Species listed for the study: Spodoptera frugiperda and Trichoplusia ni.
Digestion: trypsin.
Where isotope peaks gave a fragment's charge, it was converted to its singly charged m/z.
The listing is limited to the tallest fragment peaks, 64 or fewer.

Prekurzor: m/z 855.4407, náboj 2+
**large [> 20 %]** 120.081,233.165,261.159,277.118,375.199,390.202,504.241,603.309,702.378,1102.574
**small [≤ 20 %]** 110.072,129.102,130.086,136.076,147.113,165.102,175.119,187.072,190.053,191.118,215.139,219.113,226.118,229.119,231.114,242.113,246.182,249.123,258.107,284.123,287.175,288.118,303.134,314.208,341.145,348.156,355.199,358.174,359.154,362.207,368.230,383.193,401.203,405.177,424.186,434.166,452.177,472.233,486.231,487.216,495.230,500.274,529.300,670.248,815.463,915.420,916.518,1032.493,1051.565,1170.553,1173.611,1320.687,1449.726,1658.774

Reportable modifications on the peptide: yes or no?
No reportable modification.

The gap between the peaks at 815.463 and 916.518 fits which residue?
The gap is 101.055, which matches threonine (T), residue mass 101.048.

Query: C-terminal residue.
Lysine (K)

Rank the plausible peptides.
IFEFAGETIVVENNK
Chance of being right: 99%

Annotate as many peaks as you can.
120.081 = F immonium, 129.102 = y1-H2O+, 130.086 = y1-NH3+, 147.113 = y1+, 187.072 = internal-GE, 191.118 = internal-FA-CO, 215.139 = internal-TI, 219.113 = internal-FA, 229.119 = internal-VE, 233.165 = a2+, 249.123 = internal-FE-CO, 258.107 = internal-AGE, 261.159 = b2+, 277.118 = internal-FE, 288.118 = internal-GET, 314.208 = internal-TIV, 348.156 = internal-EFA, 358.174 = y3-NH3+, 359.154 = internal-AGET, 362.207 = a3+, 375.199 = y3+, 390.202 = b3+, 401.203 = internal-GETI, 405.177 = internal-EFAG, 424.186 = internal-FEF, 486.231 = y4-H2O+, 487.216 = y4-NH3+, 504.241 = y4+, 603.309 = y5+, 702.378 = y6+, 815.463 = y7+, 916.518 = y8+, 1102.574 = y10+, 1173.611 = y11+, 1320.687 = y12+, 1449.726 = b13+

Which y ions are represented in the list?
y1, y3, y4, y5, y6, y7, y8, y10, y11 and y12.

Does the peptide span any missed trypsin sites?
No missed cleavages.